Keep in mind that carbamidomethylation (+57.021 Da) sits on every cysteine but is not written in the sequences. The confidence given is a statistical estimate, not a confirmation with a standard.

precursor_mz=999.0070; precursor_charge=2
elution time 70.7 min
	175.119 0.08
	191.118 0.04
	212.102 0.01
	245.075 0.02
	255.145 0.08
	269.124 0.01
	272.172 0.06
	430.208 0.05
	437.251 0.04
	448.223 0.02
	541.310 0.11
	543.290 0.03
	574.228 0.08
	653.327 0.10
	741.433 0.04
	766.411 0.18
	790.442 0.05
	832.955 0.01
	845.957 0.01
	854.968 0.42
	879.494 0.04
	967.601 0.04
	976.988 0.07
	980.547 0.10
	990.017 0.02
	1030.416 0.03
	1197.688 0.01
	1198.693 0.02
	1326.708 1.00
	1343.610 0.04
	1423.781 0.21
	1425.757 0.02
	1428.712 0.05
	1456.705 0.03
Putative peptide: [+42.0106]-MDERPETELISIPATPR
P(correct): 0.99
Also possible: none in contention
Molecular formula: C85H141N23O30S; Mass error: +3.0 ppm; Measured neutral mass: 1995.999 Da; Residues the ladder does not order: M1-D2, T7-E8, P13-T15
Matched peaks:
* 175.119 = y1
* 272.172 = y2
* 541.310 = y5
* 741.433 = y7
* 967.601 = y9
* 1197.688 = y11
* 1326.708 = y12
* 1423.781 = y13
* 790.442 = y14²⁺
* 854.968 = y15²⁺
* 574.228 = b4
* 1030.416 = b8
* 1343.610 = b11
* 1456.705 = b12
* 255.145 = y2-NH3
* 845.957 = y15-H2O²⁺
* 1428.712 = a12
* 245.075 = int. DE

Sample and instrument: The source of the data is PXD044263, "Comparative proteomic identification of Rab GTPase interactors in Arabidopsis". The sample was obtained from Arabidopsis thaliana. The digest was prepared with trypsin. The measurements were made on Q Exactive.